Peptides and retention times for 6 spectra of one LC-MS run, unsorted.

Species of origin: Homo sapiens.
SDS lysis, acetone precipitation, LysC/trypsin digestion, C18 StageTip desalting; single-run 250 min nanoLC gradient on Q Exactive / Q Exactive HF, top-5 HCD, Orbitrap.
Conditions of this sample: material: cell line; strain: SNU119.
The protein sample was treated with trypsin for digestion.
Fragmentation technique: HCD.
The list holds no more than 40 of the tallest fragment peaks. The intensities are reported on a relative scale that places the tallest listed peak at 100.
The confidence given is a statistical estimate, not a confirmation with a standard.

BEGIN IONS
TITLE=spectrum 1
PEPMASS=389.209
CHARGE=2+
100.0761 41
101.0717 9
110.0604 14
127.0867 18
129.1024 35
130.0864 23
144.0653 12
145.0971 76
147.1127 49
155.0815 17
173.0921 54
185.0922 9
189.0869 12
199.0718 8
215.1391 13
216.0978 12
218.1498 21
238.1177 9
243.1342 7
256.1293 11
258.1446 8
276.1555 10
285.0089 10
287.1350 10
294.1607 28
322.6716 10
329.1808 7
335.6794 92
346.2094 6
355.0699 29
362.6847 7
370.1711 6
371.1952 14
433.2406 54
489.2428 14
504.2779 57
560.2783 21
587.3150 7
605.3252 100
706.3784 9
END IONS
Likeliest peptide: ATTASQAK (confidence 0.99)
What each peak is: 101.0717 (imm(Q)); 129.1024 (y1-18); 130.0864 (y1-17); 145.0971 (a2); 147.1127 (y1); 155.0815 (b2-18); 173.0921 (b2); 216.0978 (internal SQ); 218.1498 (y2); 256.1293 (b3-18); 287.1350 (internal ASQ); 294.1607 (y6-18^2); 329.1808 (y3-17); 346.2094 (y3); 433.2406 (y4); 504.2779 (y5); 587.3150 (y6-18); 605.3252 (y6); 706.3784 (y7)
Recorded at 14.0 min

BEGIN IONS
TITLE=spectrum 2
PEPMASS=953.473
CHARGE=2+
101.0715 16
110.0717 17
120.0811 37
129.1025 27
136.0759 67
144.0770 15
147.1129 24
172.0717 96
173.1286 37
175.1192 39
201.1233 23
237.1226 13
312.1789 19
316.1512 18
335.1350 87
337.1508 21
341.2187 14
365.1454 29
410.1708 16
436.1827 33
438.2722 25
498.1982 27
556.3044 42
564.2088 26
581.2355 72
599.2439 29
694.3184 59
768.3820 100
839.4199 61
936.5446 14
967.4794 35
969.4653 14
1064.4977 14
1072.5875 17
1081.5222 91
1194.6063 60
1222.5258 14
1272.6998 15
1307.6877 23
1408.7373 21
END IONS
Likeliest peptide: (+43.01)-QYYTLLNQAPDMLHR (confidence 0.99)
What each peak is: 101.0715 (imm(Q)); 110.0717 (imm(H)); 136.0759 (imm(Y)); 144.0770 (a1); 172.0717 (b1); 175.1192 (y1); 312.1789 (y2); 335.1350 (b2); 341.2187 (internal LLN); 498.1982 (b3); 556.3044 (y4); 581.2355 (b4-18); 599.2439 (b4); 694.3184 (b5-18); 768.3820 (y6); 839.4199 (y7); 967.4794 (y8); 1064.4977 (y9-17); 1081.5222 (y9); 1194.6063 (y10); 1307.6877 (y11); 1408.7373 (y12)
Recorded at 218.7 min

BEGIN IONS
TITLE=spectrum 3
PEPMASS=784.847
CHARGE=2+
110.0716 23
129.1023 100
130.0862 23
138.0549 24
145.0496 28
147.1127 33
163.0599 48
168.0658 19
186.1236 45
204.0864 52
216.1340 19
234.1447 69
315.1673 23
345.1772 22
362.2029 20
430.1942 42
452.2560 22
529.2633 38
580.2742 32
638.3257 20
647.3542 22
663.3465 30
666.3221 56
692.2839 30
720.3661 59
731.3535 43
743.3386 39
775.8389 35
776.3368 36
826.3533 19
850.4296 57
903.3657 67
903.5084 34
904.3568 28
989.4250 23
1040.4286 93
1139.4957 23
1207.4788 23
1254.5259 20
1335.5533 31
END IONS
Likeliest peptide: GKEDVHC(+57.02)YSMQSK (confidence 0.99)
What each peak is: 110.0716 (imm(H)); 129.1023 (y1-18); 130.0862 (y1-17); 147.1127 (y1); 186.1236 (b2); 216.1340 (y2-18); 234.1447 (y2); 315.1673 (b3); 345.1772 (y3-17); 362.2029 (y3); 430.1942 (b4); 529.2633 (b5); 580.2742 (y5); 638.3257 (a6); 666.3221 (b6); 692.2839 (y11^2); 743.3386 (y6); 775.8389 (prec-18^2); 776.3368 (prec-17^2); 826.3533 (b7); 903.3657 (y7); 989.4250 (b8); 1040.4286 (y8); 1139.4957 (y9); 1207.4788 (b10); 1254.5259 (y10); 1335.5533 (b11)
Recorded at 35.8 min

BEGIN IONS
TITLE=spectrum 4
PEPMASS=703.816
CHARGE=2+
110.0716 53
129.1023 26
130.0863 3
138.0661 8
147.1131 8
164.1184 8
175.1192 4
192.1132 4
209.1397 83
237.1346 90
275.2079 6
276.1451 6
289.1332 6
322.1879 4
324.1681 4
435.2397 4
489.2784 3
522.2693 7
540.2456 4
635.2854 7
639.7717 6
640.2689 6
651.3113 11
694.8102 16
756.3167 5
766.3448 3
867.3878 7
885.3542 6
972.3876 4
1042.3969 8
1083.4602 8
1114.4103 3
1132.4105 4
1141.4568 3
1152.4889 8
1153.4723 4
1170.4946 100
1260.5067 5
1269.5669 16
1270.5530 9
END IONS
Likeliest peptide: HVSSETDESC(+57.02)KK (confidence 0.99)
What each peak is: 110.0716 (imm(H)); 129.1023 (y1-18); 130.0863 (y1-17); 147.1131 (y1); 209.1397 (a2); 237.1346 (b2); 275.2079 (y2); 289.1332 (internal C(+57.02)K); 324.1681 (b3); 435.2397 (y3); 522.2693 (y4); 540.2456 (b5); 635.2854 (y11^2); 651.3113 (y5); 694.8102 (prec-18^2); 756.3167 (b7); 766.3448 (y6); 867.3878 (y7); 885.3542 (b8); 972.3876 (b9); 1083.4602 (y9); 1114.4103 (b10-18); 1132.4105 (b10); 1152.4889 (y10-18); 1153.4723 (y10-17); 1170.4946 (y10); 1260.5067 (b11); 1269.5669 (y11)
Recorded at 17.0 min

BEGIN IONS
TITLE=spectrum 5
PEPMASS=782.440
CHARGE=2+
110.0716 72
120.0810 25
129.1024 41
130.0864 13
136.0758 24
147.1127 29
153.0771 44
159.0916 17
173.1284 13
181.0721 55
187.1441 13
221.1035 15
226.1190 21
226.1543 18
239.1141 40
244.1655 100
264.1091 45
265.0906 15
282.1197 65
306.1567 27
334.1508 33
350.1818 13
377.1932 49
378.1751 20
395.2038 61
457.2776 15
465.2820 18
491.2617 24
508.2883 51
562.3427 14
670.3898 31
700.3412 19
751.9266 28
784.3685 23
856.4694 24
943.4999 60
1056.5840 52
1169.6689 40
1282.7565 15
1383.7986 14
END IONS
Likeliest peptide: (+43.01)-HTIIISWGGVNVPK (confidence 0.99)
What each peak is: 110.0716 (imm(H)); 129.1024 (y1-18); 130.0864 (y1-17); 147.1127 (y1); 153.0771 (a1); 159.0916 (imm(W)); 181.0721 (b1); 226.1543 (y2-18); 244.1655 (y2); 264.1091 (b2-18); 282.1197 (b2); 377.1932 (b3-18); 395.2038 (b3); 457.2776 (y4); 508.2883 (b4); 670.3898 (y7); 856.4694 (y8); 943.4999 (y9); 1056.5840 (y10); 1169.6689 (y11); 1282.7565 (y12); 1383.7986 (y13)
Recorded at 207.0 min

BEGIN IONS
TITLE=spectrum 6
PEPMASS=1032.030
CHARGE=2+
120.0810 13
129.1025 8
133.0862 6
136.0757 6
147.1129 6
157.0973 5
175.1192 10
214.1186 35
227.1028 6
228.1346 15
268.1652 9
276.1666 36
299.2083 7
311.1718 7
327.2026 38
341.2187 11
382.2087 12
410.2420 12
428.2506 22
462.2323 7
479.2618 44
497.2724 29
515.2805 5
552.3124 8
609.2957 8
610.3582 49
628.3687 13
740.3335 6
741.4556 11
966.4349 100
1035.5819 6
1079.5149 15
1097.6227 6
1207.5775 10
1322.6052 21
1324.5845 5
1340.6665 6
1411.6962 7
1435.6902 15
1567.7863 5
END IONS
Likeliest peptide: (+43.01)-AVITSLLDQIPEMFADTR (confidence 0.99)
What each peak is: 120.0810 (imm(F)); 175.1192 (y1); 214.1186 (b2); 227.1028 (internal PE); 276.1666 (y2); 299.2083 (a3); 327.2026 (b3); 410.2420 (b4-18); 428.2506 (b4); 462.2323 (y4); 497.2724 (b5-18); 515.2805 (b5); 609.2957 (y5); 610.3582 (b6-18); 628.3687 (b6); 740.3335 (y6); 741.4556 (b7); 966.4349 (y8); 1079.5149 (y9); 1097.6227 (b10); 1207.5775 (y10); 1322.6052 (y11); 1435.6902 (y12)
Recorded at 260.5 min